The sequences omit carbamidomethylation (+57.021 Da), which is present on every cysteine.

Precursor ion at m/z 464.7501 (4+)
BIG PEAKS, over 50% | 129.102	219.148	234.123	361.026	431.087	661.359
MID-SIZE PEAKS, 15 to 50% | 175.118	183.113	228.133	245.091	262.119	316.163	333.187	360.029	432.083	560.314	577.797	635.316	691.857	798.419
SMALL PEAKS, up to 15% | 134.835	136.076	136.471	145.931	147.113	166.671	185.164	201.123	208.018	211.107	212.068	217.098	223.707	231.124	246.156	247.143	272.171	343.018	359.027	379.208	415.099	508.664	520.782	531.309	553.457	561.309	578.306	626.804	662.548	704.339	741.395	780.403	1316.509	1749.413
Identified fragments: 175.118 -> y1 +R | 246.156 -> y2 +A | 333.187 -> y3 +S | 560.314 -> y6 +GAV | 661.359 -> y7 +T | 798.419 -> y8 +H | 520.782 -> y10++ +NK | 635.316 -> y12++ +DN | 691.857 -> y13++ +I | 741.395 -> y14++ +V | 228.133 -> b2 +IN | 316.163 -> y3-NH3 | 780.403 -> y8-H2O | 626.804 -> y12-NH3++ | 211.107 -> b2-NH3
Leading candidate: INFVIDNNKHTGAVSAR
ID confidence: 0.99
Also possible: nothing close
Mods: none
Formula: C80H130N26O25
Organism: Homo sapiens
Observed mass: 1854.971 Da
Order taken from the database: I1-N2, D6-N7, N8-K9, G12-V14

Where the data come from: Origin (species): Homo sapiens. Recorded for this sample: material: cultured cells; fraction: HILIC fraction 13. Cleaved with trypsin. The spectra were recorded with HCD fragmentation.